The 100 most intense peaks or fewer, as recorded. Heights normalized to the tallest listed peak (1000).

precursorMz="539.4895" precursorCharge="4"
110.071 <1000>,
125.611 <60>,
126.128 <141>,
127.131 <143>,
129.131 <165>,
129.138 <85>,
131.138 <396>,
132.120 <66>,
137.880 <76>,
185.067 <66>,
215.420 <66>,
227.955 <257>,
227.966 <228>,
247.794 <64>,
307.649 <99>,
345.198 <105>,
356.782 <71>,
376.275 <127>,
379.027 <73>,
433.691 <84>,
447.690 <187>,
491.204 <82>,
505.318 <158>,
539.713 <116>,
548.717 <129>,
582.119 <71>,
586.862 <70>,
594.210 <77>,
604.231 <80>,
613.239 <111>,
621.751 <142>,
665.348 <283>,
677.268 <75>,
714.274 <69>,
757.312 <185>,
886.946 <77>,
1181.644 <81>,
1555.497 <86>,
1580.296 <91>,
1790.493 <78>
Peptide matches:
1) (+229.16)-DC(+57.02)HDHSDEQHC(+57.02)EK(+229.16) - near certain, 99%
Explained intensity: 61% | Cleavages seen: 10 of 12
Ion assignments:
110.071  imm(H)
131.138  tag reporter
665.348  y3
447.690  b5²⁺
757.312  b4
129.131  tag reporter
505.318  y2
127.131  tag reporter
126.128  tag reporter
548.717  b7²⁺
376.275  y1
613.239  b8²⁺
345.198  b1
129.138  tag reporter
491.204  b6²⁺
604.231  b8-H2O²⁺
677.268  b9²⁺

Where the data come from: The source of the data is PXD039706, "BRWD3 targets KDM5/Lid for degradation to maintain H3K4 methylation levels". Origin (species): Drosophila melanogaster. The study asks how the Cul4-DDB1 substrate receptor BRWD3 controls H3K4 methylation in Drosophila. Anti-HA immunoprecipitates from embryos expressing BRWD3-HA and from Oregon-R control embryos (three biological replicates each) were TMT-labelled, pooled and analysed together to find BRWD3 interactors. Sample conditions: material: embryos; time: 18-24 h after egg laying; extract: anti-HA immunoprecipitation; mixed conditions: BRWD3-HA IP and Oregon-R control IP, 3 replicates each. The proteins were cleaved with trypsin. Instrument = Orbitrap Fusion; fragmentation = HCD.